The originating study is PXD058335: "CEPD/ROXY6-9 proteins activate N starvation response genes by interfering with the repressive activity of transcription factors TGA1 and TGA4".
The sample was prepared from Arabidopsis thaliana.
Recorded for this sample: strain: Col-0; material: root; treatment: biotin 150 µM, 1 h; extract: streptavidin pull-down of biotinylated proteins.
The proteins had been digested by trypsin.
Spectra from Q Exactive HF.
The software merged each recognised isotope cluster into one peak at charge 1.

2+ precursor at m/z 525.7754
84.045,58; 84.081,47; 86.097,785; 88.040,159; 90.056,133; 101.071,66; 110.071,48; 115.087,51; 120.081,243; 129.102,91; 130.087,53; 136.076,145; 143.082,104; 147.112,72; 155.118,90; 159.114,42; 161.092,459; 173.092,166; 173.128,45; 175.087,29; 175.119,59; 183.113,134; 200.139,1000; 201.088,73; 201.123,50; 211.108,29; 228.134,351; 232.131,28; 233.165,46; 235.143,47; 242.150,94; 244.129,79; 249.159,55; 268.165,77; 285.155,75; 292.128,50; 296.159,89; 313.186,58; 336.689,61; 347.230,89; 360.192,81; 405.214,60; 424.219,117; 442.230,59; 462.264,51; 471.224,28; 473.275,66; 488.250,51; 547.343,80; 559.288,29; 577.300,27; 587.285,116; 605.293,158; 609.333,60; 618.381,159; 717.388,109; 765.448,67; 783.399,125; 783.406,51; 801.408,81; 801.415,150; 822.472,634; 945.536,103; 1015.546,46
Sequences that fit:
#1 EAIQYITAAA | 99%
Theoretical neutral mass: 1049.5393 Da
Mass error: -2.9 ppm
Matched intensity: 38%
Cleavages seen: 6 of 9
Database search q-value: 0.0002
Precursor neutral mass: 1049.536 Da
Order not fixed by the main ion series: E1-A2, I3-Q4, I6-T7
Interpreted peaks: y1 90.056, y2 161.092, y3 232.131, y6 609.333, b2 201.088, b4 442.230, b5 605.293, y2-18 143.082, b3-18 296.159, b4-18 424.219, b5-18 587.285, b7-18 801.415, a2 173.092, a5 577.300, internal TAA 244.129, internal AIQ 313.186, internal IQY 405.214, immonium E-18 84.045, immonium L/I 86.097, immonium Q 101.071, immonium Y 136.076